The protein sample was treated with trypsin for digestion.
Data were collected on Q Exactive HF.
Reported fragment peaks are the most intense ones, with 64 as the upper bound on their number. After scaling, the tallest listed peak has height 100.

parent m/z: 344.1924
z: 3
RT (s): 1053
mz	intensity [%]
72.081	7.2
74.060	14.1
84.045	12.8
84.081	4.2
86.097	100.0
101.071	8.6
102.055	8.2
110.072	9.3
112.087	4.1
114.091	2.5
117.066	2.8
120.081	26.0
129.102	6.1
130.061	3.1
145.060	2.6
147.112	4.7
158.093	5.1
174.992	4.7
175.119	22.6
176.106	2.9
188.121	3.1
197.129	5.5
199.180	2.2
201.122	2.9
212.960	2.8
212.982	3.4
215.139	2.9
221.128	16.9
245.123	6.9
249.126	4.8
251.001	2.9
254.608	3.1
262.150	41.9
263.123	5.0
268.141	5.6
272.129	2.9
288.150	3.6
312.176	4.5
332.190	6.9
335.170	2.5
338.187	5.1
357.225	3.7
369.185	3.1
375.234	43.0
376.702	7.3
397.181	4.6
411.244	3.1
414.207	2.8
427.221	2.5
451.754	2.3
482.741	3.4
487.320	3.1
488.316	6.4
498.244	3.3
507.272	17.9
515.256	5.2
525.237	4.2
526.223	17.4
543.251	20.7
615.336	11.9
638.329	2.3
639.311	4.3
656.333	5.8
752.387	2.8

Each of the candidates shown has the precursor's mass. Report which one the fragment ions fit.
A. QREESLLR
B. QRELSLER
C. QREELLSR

Option C. The b and y ions that match come to 6 for A, 3 for B and 10 for C.

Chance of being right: 0.99
Peak annotations: immonium L/I 86.097, y3 375.234, y2 262.150, y1 175.119, b4 543.251, b4-NH3 526.223, immonium E-H2O 84.045, a1 101.071, immonium E 102.055, b6-NH3(2+) 376.702, y2-NH3 245.123, y4 488.316, b5 656.333, b2-NH3 268.141, a4 515.256, parent-H2O(3+) 338.187, y1-NH3 158.093, b4-H2O(2+) 263.123, b3-NH3 397.181, b5-NH3 639.311, b4-H2O 525.237, immonium R-NH3 112.087, y3-H2O 357.225, y3(2+) 188.121, int LS 201.122, b4(2+) 272.129, b6-NH3 752.387, b3 414.207, b5-H2O 638.329, y7(2+) 451.754